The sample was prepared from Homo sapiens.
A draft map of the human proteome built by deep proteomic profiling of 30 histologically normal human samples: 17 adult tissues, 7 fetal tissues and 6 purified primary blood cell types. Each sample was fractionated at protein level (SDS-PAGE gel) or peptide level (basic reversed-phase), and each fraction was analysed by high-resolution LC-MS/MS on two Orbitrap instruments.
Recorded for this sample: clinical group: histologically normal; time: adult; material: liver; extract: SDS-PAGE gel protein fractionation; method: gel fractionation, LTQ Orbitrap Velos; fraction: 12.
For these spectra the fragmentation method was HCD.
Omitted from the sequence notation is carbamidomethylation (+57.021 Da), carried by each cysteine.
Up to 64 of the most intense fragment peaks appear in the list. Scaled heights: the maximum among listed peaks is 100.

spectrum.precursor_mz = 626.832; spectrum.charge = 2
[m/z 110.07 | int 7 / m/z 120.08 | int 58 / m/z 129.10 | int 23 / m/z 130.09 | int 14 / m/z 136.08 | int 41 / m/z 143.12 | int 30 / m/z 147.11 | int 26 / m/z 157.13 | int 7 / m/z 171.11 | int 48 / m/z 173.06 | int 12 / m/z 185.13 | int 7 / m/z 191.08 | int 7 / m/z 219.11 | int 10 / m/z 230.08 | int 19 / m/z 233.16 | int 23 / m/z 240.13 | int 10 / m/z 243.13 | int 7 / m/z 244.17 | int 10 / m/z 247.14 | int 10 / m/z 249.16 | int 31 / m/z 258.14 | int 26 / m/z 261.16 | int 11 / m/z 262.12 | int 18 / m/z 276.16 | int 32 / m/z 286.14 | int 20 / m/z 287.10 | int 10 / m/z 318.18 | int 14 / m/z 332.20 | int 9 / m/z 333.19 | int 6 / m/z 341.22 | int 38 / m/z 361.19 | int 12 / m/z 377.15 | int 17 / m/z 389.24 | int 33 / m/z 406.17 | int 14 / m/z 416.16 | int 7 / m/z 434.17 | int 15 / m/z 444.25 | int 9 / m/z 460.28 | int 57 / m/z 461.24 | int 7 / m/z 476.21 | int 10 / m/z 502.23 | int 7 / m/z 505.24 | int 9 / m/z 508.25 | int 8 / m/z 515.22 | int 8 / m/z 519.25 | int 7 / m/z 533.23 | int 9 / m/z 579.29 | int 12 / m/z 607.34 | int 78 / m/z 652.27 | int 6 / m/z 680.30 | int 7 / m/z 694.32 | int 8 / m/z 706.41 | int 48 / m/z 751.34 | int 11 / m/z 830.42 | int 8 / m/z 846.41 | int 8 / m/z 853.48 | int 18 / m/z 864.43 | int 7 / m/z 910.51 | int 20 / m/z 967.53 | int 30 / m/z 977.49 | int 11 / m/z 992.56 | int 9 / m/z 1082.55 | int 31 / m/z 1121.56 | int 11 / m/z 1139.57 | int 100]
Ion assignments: 147.11 (y1), 276.16 (y2), 389.24 (y3), 460.28 (y4), 607.34 (y5), 706.41 (y6), 853.48 (y7), 910.51 (y8), 967.53 (y9), 1082.55 (y10), 1139.57 (y11), 171.11 (b2), 286.14 (b3), 864.43 (b9), 129.10 (y1-H2O), 130.09 (y1-NH3), 1121.56 (y11-H2O), 846.41 (b9-H2O), 143.12 (a2), 258.14 (a3), 157.13 (AL-CO internal), 173.06 (GD internal), 185.13 (AL internal), 219.11 (FA internal), 230.08 (GDG internal), 243.13 (LE internal), 247.14 (FV internal), 262.12 (GGF internal), 287.10 (GDGG internal), 318.18 (VFA internal), 332.20 (FAL internal), 361.19 (GGFV internal), 377.15 (DGGF internal), 461.24 (FALE internal), 120.08 (F immonium)
First choice: IGDGGFVFALEK
P(correct): 99%
Modified residues: none; Elemental formula: C59H89N13O17; Calculated mass: 1251.6499 Da; Matched intensity: 71%; Protein match: Betaine--homocysteine S-methyltransferase 1 (BHMT, Q93088); Neutral mass: 1251.649 Da; Order taken from the database: none